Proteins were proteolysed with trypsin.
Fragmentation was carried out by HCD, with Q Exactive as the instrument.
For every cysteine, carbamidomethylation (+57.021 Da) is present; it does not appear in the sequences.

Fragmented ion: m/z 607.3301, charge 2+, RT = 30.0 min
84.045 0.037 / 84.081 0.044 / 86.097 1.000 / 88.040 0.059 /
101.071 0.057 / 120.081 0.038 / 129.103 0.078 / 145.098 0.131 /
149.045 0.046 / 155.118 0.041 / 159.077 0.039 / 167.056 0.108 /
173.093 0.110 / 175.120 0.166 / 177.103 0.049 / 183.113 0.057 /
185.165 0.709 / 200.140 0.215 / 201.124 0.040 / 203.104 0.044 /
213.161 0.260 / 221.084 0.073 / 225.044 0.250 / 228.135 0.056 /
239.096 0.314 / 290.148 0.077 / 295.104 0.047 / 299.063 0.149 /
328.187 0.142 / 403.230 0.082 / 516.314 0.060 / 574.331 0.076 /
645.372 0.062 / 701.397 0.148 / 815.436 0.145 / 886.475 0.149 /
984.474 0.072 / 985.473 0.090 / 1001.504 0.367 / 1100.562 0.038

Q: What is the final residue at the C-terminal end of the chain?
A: That is arginine (R).

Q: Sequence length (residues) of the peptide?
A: A total of 11 residues.

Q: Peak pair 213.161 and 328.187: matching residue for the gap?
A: The interval measures 115.026 and matches aspartate (D), residue mass 115.027.

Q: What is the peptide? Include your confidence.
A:
* IVDANGQILDR | 0.99

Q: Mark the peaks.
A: imm(Q-NH3) at 84.045; imm(L/I) at 86.097; imm(D) at 88.040; imm(Q) at 101.071; y1 at 175.120; a2 at 185.165; b2 at 213.161; y2 at 290.148; b3 at 328.187; y3 at 403.230; y4 at 516.314; y6 at 701.397; y7 at 815.436; y8 at 886.475; y9-NH3 at 984.474; y9 at 1001.504; y10 at 1100.562

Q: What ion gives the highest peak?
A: The peak at m/z 86.097 belongs to imm(L/I), i.e. the immonium ion of leucine or isoleucine.

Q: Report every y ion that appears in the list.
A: y1, y2, y3, y4, y6, y7, y8, y9 and y10.

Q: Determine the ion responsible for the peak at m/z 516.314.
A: The peak at m/z 516.314 is assigned to y4, which represents the last 4 residues (ILDR), charge 1+.